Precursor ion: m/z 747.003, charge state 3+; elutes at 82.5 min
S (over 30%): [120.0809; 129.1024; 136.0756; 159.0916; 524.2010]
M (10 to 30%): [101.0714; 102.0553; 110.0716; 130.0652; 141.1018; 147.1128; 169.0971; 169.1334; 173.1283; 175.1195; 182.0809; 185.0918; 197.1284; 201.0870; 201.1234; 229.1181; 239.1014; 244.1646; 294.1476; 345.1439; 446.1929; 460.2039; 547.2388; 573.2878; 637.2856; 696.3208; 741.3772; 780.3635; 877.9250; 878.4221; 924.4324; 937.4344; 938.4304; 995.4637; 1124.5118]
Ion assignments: 147.1128 [y1], 294.1476 [y2], 524.2010 [y4], 637.2856 [y5], 169.0971 [b2], 696.3208 [b7], 924.4324 [b9], 995.4637 [b10], 1124.5118 [b11], 129.1024 [y1-H2O], 460.2039 [y4-CH4SO], 573.2878 [y5-CH4SO], 141.1018 [a2], 102.0553 [immonium E], 136.0756 [immonium Y]
Peptide call: APPTAEELDAELDSYIN[Deamidated]DM[Oxidation]K, 0.85
Modifications: deamidation on N17 and oxidation on M19 | Chemical formula: C95H147N21O39S | Bond coverage: 9 of 19 | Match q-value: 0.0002 | Protein match: LD24793p (Ref1, Q9V3E7) | Taxon: Drosophila melanogaster | Observed mass: 2237.987 Da | Order not fixed by the main ion series: A1-P2, P3-E7, L8-D9, L12-Y15, N17-D18

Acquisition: This one is from Drosophila melanogaster. Peptides were generated by digestion with trypsin. Fragmentation was carried out by HCD, with Q Exactive as the instrument.